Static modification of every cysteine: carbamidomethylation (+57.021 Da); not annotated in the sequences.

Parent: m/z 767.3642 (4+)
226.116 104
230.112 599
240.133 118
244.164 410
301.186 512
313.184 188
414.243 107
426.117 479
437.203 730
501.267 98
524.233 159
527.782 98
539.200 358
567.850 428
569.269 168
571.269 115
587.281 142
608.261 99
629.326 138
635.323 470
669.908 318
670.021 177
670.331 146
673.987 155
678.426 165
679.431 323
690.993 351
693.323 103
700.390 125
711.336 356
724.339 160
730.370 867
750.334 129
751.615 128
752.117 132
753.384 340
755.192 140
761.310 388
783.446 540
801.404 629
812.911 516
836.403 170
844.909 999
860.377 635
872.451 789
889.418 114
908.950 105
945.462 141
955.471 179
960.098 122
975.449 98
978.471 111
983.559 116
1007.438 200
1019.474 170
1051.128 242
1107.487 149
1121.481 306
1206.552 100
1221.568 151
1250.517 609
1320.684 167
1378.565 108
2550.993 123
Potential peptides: {"TADSDRDVFNEKPSKEEVM(ox)AATQAEGPK": "secure, 99%"}
Modifications: oxidation on M19
Chemical formula: C127H204N36O50S
Calculated monoisotopic mass: 3065.4248 Da
Error: +1.0 ppm
Share of listed intensity explained: 45%
Backbone bonds with an ion: 15 of 27
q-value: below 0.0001
Protein: Peptidylprolyl isomerase domain and WD repeat-containing protein 1 (Ppwd1, Q8CEC6)
Position in protein: 461-488
Peak identities: 844.909 -> y16++ | 730.370 -> y7 | 872.451 -> y9 | 860.377 -> b8 | 801.404 -> y8 | 1250.517 -> b11 | 812.911 -> y16-CH4SO++ | 301.186 -> y3 | 244.164 -> y2 | 761.310 -> b7 | 1121.481 -> b10 | 1007.438 -> b9 | 313.184 -> KPS internal | 836.403 -> y16-NH3++ | 1019.474 -> y10 | 724.339 -> y26++++ | 629.326 -> y6 | 571.269 -> PSKEE internal | 908.950 -> y17++ | 501.267 -> y5

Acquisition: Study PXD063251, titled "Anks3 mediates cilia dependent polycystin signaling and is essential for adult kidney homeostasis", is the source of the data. This one is from Mus musculus. Recorded for this sample: strain: Pkd1 flox/flox; Pax8rtTA; TetOCre; material: primary kidney cell culture; extract: anti-Anks3 immunoprecipitate, 75 kDa gel band. Protease: trypsin. The spectra were recorded on Q Exactive Plus.